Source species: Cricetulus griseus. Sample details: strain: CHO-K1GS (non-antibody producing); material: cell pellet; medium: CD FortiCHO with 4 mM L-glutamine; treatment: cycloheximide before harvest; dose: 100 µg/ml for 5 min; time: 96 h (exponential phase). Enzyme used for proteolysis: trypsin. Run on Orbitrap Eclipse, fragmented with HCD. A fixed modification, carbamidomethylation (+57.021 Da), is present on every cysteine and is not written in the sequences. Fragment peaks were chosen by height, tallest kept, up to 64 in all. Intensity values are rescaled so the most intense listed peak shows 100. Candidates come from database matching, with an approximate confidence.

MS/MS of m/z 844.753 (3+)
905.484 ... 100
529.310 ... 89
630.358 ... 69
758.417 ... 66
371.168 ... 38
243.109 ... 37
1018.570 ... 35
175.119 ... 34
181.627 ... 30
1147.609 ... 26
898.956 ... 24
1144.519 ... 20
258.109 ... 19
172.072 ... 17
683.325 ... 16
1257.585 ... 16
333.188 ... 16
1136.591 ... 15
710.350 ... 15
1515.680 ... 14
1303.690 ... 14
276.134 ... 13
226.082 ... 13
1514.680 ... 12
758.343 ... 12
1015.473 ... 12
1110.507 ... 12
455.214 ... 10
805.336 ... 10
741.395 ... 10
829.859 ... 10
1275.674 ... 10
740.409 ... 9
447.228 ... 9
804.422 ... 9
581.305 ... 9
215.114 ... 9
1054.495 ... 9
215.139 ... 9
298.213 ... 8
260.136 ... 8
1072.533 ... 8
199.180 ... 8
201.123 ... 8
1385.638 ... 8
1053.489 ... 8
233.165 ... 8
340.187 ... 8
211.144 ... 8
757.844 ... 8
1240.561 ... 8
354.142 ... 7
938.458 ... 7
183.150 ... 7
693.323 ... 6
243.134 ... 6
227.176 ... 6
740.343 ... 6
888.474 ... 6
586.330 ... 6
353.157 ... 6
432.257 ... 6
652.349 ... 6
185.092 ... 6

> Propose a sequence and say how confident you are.
NGAQPLEDLDGFQELFQTPVGTR (firm, 99%)

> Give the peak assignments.
| m/z | ion |
|---|---|
| 905.484 | y8 |
| 529.310 | y5 |
| 630.358 | y6 |
| 758.417 | y7 |
| 371.168 | b4 |
| 243.109 | b3 |
| 1018.570 | y9 |
| 175.119 | y1 |
| 1147.609 | y10 |
| 258.109 | QE internal |
| 172.072 | b2 |
| 683.325 | PLEDLD internal |
| 1257.585 | b12 |
| 333.188 | y3 |
| 710.350 | b7 |
| 1515.680 | b14 13C |
| 276.134 | FQ internal |
| 226.082 | b3-NH3 |
| 1514.680 | b14 |
| 1110.507 | b11 |
| 455.214 | PLED internal |
| 741.395 | y7-NH3 |
| 1275.674 | y11 |
| 740.409 | y7-H2O |
| 581.305 | b6 |
| 215.114 | a3 |
| 1054.495 | b10 13C |
| 215.139 | LE-CO internal |
| 1072.533 | y19-H2O++ |
| 1385.638 | b13 |
| 1053.489 | b10 |
| 340.187 | PLE internal |
| 211.144 | PL internal |
| 1240.561 | b12-NH3 |
| 354.142 | b4-NH3 |
| 938.458 | b9 |
| 183.150 | PL-CO internal |
| 693.323 | b7-NH3 |
| 243.134 | LE internal |
| 353.157 | b4-H2O |
| 432.257 | y4 |

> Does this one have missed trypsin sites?
Zero.